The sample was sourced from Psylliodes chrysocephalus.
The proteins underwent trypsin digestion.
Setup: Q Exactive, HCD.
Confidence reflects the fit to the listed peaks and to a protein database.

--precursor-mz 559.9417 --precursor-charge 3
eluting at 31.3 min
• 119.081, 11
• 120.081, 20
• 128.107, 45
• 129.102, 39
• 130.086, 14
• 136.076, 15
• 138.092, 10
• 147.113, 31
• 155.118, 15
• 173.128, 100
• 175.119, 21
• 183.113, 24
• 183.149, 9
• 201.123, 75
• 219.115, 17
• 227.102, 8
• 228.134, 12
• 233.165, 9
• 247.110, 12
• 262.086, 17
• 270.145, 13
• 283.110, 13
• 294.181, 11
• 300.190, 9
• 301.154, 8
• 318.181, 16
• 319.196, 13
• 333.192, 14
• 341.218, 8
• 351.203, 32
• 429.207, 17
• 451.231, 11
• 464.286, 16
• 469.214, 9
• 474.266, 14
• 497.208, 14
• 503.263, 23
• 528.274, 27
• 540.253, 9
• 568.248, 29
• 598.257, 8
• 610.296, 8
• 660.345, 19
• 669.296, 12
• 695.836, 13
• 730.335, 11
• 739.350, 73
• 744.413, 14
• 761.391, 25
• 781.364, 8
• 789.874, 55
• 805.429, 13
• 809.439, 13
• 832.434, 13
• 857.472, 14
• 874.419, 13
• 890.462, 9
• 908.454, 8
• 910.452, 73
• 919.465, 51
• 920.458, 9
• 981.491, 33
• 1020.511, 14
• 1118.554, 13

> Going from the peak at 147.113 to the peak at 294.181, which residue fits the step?
Between the peaks lies a gap of 147.068, matching phenylalanine (F), for which the residue mass is 147.068.

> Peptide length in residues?
It contains 16 residues.

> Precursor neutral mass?
1676.803 Da, from (m/z − 1.00728) × 3.

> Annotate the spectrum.
- Imm-F, 120.081
- y1-H2O, 129.102
- y1-NH3, 130.086
- y1, 147.113
- a2, 173.128
- b2-H2O, 183.113
- b2, 201.123
- b3-H2O, 270.145
- y2, 294.181
- IGF internal, 318.181
- y3-H2O, 333.192
- y3, 351.203
- y4, 464.286
- y11(2+), 610.296
- y13(2+), 695.836
- y14(2+), 739.350
- y15-NH3(2+), 781.364
- y15(2+), 789.874
- y8, 910.452
- y9, 981.491
- y10, 1118.554

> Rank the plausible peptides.
VTSGNTHAPSMMIGFK
Conf.: 0.99
Looks chimeric with: VTSATWALDR (2+, m/z 560.29): y1 175.119, y4 474.266, y5 660.345, y6 761.391, y7 832.434, y8 919.465, y9 1020.511